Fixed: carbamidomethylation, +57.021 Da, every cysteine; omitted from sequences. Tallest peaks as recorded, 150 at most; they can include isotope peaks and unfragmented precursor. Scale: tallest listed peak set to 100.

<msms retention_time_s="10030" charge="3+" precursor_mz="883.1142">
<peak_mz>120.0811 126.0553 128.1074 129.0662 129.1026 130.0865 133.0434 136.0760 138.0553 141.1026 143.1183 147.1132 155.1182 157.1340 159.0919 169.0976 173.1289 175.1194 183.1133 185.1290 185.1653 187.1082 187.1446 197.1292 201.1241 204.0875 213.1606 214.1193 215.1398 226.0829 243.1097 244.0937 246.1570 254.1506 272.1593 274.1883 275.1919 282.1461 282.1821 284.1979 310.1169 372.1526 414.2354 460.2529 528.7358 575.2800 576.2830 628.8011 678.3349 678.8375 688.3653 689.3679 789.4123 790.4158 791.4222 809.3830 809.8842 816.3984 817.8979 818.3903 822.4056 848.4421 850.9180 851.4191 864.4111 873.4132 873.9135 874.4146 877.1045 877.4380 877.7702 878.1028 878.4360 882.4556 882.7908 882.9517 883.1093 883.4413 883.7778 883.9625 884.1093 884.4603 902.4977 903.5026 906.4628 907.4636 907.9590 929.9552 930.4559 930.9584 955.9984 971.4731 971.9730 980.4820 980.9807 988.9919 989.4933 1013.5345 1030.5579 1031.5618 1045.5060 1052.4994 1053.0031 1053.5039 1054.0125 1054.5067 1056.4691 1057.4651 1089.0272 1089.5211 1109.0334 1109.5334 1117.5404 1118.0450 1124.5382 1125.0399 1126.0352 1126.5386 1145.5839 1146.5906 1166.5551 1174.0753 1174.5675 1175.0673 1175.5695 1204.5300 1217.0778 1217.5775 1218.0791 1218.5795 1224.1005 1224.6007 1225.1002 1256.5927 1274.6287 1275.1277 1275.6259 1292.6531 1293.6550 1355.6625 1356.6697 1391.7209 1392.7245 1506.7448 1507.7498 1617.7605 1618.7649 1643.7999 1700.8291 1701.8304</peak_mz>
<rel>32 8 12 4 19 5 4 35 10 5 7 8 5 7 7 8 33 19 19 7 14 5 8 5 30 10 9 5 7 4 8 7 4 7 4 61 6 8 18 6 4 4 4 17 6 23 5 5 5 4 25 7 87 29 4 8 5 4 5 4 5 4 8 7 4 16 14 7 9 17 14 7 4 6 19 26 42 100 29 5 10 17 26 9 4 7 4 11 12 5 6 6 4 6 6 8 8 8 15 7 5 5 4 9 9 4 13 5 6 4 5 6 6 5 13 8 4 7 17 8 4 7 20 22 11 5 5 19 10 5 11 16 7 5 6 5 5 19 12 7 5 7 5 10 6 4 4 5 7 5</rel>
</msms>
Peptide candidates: {"VTVNQEYLGHDVFDQITLDADVR": "almost certain, 99%"}
Modified residues: none | Chemical formula: C116H179N31O40 | Precursor error: +10.6 ppm | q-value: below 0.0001 | Source protein: Nidogen (100286769, A0A8R2G7Q2) | Location: 403-425 | Neutral mass: 2646.321 Da | Order not fixed by the main ion series: Q5-E6, A20-D21
Peak assignments:
883.4413: precursor^3 isotope
789.4123: y7
274.1883: y2
883.1093: precursor^3
136.0760: Imm-Y
173.1289: a2
120.0811: Imm-F
201.1241: b2
790.4158: y7 isotope
883.7778: precursor^3 2nd isotope
902.4977: y8
688.3653: y6
575.2800: y5
1175.0673: y20^2 isotope
1174.5675: y20^2
183.1133: b2-H2O
1292.6531: y11
175.1194: y1
282.1821: b3-H2O
1145.5839: y10
460.2529: y4
877.4380: precursor-NH3^3
873.4132: b15^2
1224.6007: y21^2 isotope
1030.5579: y9
877.7702: precursor-NH3^3 isotope
873.9135: b15^2 isotope
1124.5382: b10-NH3
1293.6550: y11 isotope
930.4559: b16^2 isotope
1224.1005: y21^2
929.9552: b16^2
1175.5695: y20^2 2nd isotope
884.1093: precursor^3 3rd isotope
1506.7448: y13
877.1045: precursor-H2O^3
903.5026: y8 isotope
989.4933: y17^2 isotope
187.1446: internal-IT-CO
243.1097: internal-NQ
1146.5906: y10 isotope
1013.5345: y9-NH3
988.9919: y17^2
850.9180: y15^2
809.3830: b14^2
1355.6625: b12
878.1028: precursor-NH3^3 2nd isotope
244.0937: internal-DQ
215.1398: internal-IT
1225.1002: y21^2 2nd isotope
1391.7209: y12
1031.5618: y9 isotope
689.3679: y6 isotope
1700.8291: y15
874.4146: b15^2 2nd isotope
907.4636: y16^2
851.4191: y15^2 isotope
980.9807: b17^2 isotope
1507.7498: y13 isotope
275.1919: y2 isotope
1274.6287: y22^2
980.4820: b17^2
1117.5404: y19^2
971.4731: b17-H2O^2
678.3349: b12^2
1118.0450: y19^2 isotope
1256.5927: b11
822.4056: y14^2
1643.7999: y14
1275.6259: y22^2 2nd isotope
1701.8304: y15 isotope
576.2830: y5 isotope
1275.1277: y22^2 isotope
197.1292: internal-IT-H2O
1356.6697: b12 isotope
628.8011: b11^2
930.9584: b16^2 2nd isotope
214.1193: internal-VN
1392.7245: y12 isotope
809.8842: b14^2 isotope
1617.7605: b14
878.4360: precursor-NH3^3 3rd isotope
372.1526: internal-NQE
791.4222: y7 2nd isotope
907.9590: y16^2 isotope
971.9730: b17-H2O^2 isotope
414.2354: b4
816.3984: b7-H2O
1618.7649: b14 isotope
310.1169: internal-GHD
864.4111: b15-H2O^2
678.8375: b12^2 isotope

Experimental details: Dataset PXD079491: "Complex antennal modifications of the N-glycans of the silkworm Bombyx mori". Species of origin: Bombyx mori. Sample conditions: extract: HILIC glycopeptide enrichment, trypsin in-solution digest. enzyme=trypsin. Fragment spectra were generated by HCD and measured on Q Exactive HF.